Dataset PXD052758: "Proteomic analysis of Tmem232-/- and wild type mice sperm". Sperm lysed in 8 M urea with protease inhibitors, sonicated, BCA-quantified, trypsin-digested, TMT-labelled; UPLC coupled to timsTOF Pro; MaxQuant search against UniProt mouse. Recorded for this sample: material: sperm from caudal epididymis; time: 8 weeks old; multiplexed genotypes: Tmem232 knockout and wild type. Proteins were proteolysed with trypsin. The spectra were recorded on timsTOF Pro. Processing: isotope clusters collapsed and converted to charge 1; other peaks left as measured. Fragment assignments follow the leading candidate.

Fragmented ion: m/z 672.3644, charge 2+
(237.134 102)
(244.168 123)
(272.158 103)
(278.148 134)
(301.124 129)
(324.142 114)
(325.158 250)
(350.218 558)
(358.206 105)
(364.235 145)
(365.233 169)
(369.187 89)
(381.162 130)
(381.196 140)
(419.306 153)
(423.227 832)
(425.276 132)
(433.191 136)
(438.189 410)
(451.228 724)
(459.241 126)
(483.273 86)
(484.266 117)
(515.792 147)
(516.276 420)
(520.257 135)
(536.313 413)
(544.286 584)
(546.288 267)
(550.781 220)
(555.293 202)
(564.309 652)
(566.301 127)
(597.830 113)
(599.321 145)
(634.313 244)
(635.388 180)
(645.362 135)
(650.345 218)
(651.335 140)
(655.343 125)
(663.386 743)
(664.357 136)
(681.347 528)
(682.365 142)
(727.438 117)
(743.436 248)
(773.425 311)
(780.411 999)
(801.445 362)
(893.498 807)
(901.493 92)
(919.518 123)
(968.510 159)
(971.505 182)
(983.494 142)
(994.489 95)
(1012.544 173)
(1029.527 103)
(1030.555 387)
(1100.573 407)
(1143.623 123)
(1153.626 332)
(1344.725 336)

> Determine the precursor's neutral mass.
1342.714 Da. Working: subtract the proton mass 1.00728 from the m/z, then multiply by 2.

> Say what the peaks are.
780.411 is y6, 893.498 is y7, 663.386 is b6, 451.228 is b4, 564.309 is b5, 544.286 is y4, 350.218 is internal-HLV, 681.347 is y5, 438.189 is internal-HWN, 1100.573 is b9, 1030.555 is y8, 550.781 is b9++, 635.388 is a6, 968.510 is b8-H2O, 515.792 is y8++, 364.235 is internal-LHL, 599.321 is b10++, 645.362 is b6-H2O, 1143.623 is y9, 244.168 is y2, 324.142 is internal-HW, 358.206 is y3, 237.134 is internal-VH

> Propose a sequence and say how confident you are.
AELHLVHWNPK [almost certain, 99%]

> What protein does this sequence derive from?
Carbonic anhydrase 3 (Ca3, P16015), residues 116 to 126.

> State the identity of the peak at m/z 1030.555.
m/z 1030.555, ion y8, the last 8 residues (HLVHWNPK), charge 1+.

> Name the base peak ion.
The peak at m/z 780.411 is assigned to y6, which represents the last 6 residues (VHWNPK), charge 1+.